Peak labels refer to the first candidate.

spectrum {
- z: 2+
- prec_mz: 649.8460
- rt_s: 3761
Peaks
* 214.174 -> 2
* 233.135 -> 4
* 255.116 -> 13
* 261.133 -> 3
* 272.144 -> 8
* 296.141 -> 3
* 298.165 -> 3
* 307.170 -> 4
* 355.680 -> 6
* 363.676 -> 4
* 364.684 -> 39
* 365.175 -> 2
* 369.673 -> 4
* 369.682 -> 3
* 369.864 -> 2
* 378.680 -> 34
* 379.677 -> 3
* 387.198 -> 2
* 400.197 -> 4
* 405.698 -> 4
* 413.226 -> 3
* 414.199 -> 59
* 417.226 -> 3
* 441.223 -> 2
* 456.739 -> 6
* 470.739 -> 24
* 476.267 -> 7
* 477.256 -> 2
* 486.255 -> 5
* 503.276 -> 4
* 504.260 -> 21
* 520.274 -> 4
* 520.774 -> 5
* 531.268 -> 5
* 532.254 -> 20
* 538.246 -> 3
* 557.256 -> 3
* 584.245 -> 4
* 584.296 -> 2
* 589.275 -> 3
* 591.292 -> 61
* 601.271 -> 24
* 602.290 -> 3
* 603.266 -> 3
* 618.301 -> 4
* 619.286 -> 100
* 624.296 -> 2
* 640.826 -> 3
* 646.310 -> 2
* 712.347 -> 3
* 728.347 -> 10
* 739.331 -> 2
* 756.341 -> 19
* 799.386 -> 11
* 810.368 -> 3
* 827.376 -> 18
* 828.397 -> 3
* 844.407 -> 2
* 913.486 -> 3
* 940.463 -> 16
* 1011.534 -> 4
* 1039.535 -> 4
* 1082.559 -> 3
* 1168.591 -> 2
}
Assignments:
532.254: b4
619.286: b5
756.341: b6
378.680: b6++
827.376: b7
414.199: b7++
940.463: b8
470.739: b8++
1039.535: b9
520.274: b9++
584.296: b11++
601.271: b5-H2O
369.673: b6-H2O++
810.368: b7-NH3
504.260: a4
591.292: a5
728.347: a6
799.386: a7
417.226: internal RPY
Ranked matches:
#1 DRPYSHALVAGI: 0.98
Modified residues: none
Molecular formula: C58H91N17O17
Monoisotopic mass: 1297.6779 Da
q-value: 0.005
Residues whose order the peaks leave open: D1-Y4, A10-G11

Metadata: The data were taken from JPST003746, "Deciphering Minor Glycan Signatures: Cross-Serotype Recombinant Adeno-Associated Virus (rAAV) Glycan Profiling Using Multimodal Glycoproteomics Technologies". Recorded for this sample: organism: adeno-associated virus (recombinant vector); strain: AAV serotype 5; material: purified recombinant AAV vector preparation. The protease here was Asp-N. The mass spectrometer used for acquisition was timsTOF fleX MALDI-2.